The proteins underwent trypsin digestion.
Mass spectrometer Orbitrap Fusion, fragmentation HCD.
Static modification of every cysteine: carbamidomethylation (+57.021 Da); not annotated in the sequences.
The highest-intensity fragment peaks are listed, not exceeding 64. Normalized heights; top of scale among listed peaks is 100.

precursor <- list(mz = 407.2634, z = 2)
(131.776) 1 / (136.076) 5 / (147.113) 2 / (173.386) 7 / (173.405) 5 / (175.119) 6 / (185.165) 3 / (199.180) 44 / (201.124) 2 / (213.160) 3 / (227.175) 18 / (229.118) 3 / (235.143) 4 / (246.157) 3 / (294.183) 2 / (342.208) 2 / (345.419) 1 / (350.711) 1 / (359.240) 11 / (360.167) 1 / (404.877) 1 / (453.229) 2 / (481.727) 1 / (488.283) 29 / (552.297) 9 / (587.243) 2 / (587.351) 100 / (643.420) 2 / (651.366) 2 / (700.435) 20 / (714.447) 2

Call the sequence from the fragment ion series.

The precursor at m/z 407.2634, charge 2+, has a neutral mass of 812.512 Da.

Beginning at water plus a proton (19.018), read the y ions from the C-terminus:
y1 175.119: +156.101 = R
y2 246.157: +71.038 = A
y3 359.240: +113.083 = L/I
y4 488.283: +129.043 = E
y5 587.351: +99.068 = V
y6 700.435: +113.084 = L/I
Step from the final y ion to the whole peptide (MH+): 113.08 = L/I

With a calculated mass of 812.512 Da, LLVELAR is the matched peptide. Note that the steps do not separate L from I.

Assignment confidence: secure, 99%
Labelled peaks:
  587.35 y5
  199.18 a2
  488.28 y4
  700.44 y6
  227.18 b2
  359.24 y3
  175.12 y1
  213.16 int(LV)
  229.12 int(VE)
  246.16 y2
  185.17 int(LV-CO)
  201.12 int(VE-CO)